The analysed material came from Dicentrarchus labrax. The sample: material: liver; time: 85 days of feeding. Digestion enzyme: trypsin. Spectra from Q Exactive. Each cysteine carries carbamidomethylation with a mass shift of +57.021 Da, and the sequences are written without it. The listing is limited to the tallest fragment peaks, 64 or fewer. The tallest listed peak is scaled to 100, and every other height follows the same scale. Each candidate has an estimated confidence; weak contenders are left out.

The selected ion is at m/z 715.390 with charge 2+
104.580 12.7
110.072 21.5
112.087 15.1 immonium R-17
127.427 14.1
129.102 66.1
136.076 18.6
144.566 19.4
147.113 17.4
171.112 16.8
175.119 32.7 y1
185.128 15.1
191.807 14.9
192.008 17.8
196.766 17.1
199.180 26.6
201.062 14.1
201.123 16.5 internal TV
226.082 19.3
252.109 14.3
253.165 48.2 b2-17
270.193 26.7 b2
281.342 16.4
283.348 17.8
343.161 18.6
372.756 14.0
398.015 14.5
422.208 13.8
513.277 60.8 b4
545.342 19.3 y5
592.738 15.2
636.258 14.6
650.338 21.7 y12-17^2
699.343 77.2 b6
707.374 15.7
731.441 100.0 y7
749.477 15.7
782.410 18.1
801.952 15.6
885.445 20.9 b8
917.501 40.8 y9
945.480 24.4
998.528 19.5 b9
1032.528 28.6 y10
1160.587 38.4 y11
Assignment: IRQDADSVITVGR
Est. probability: 99%
Other possibilities: none
Elemental formula: C59H104N20O21; Explained intensity: 51%; Bonds covered: 7 of 12; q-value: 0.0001; Protein's organism: Dicentrarchus labrax